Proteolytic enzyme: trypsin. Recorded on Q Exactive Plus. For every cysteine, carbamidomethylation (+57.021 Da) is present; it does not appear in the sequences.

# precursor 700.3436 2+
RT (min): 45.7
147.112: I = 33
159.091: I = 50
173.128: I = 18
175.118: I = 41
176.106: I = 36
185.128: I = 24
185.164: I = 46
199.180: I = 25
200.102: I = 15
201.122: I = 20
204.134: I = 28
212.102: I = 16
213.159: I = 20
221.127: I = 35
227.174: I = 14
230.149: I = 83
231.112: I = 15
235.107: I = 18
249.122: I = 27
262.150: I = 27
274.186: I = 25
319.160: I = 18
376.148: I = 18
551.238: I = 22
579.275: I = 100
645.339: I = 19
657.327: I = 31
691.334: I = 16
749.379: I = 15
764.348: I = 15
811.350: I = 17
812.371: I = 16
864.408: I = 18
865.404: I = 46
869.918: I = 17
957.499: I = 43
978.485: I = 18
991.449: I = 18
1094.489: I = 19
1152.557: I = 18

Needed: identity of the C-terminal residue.
That is lysine (K).

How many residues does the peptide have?
Residues: 13.

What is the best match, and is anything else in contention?
FTSSIDGIPYDGK (99%)

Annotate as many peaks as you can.
147.112 = y1 | 204.134 = y2 | 221.127 = a2 | 231.112 = b2-H2O | 249.122 = b2 | 319.160 = y3 | 376.148 = PYD internal | 579.275 = y5 | 691.334 = precursor-H2O++ | 749.379 = y7 | 864.408 = y8

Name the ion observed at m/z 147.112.
Peak at m/z 147.112, assigned y1: the last residue (K), charge 1+.

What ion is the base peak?
The identity of the m/z 579.275 peak is y5: the last 5 residues (PYDGK), charge 1+.

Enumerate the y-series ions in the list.
y1, y2, y3, y5, y7 and y8.

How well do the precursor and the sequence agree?
The deviation from the calculated m/z of 700.3406 is +4.2 ppm.